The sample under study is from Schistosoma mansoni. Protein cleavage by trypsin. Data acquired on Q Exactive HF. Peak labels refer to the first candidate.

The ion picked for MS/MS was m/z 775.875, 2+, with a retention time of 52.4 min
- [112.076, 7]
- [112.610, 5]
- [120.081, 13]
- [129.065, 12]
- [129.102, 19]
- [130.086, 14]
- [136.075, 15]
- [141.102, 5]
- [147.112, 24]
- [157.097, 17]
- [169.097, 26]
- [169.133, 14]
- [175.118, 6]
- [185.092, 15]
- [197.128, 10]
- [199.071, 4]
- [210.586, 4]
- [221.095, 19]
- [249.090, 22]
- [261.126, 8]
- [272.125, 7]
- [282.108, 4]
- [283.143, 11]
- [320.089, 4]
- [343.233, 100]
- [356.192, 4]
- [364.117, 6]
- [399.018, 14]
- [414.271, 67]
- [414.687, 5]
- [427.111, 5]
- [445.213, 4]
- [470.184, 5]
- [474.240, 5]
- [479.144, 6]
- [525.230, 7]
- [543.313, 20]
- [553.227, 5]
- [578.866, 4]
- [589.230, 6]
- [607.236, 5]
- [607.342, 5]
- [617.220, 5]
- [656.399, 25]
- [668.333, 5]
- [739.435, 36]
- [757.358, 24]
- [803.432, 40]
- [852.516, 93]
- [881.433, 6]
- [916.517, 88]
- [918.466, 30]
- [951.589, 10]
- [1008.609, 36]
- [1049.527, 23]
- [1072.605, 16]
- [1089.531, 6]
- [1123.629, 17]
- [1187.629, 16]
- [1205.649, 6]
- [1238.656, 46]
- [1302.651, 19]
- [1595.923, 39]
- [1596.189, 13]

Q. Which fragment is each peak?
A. 147.112: y1, 343.233: y3, 414.271: y4, 543.313: y5, 656.399: y6, 803.432: y7, 916.517: y8, 1072.605: y10, 1187.629: y11, 1302.651: y12, 249.090: b2, 364.117: b3, 479.144: b4, 129.102: y1-H2O, 130.086: y1-NH3, 739.435: y7-CH4SO, 852.516: y8-CH4SO, 951.589: y9-CH4SO, 1008.609: y10-CH4SO, 1123.629: y11-CH4SO, 1238.656: y12-CH4SO, 185.092: b2-CH4SO, 617.220: b6-H2O, 221.095: a2, 141.102: internal-AP-CO, 157.097: internal-GV, 169.097: internal-AP, 169.133: internal-PV-CO, 197.128: internal-PV, 261.126: internal-LM(ox), 272.125: internal-DGV

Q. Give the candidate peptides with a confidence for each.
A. M(ox)TDDGVLM(ox)LEAPVK (near certain)

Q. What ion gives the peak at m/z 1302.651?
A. The signal at m/z 1302.651 is annotated y12: the last 12 residues (DDGVLMLEAPVK), charge 1+.

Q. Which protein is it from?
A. Major egg antigen (P12812), residues 202 to 215 (other genes whose proteins hold it: 6).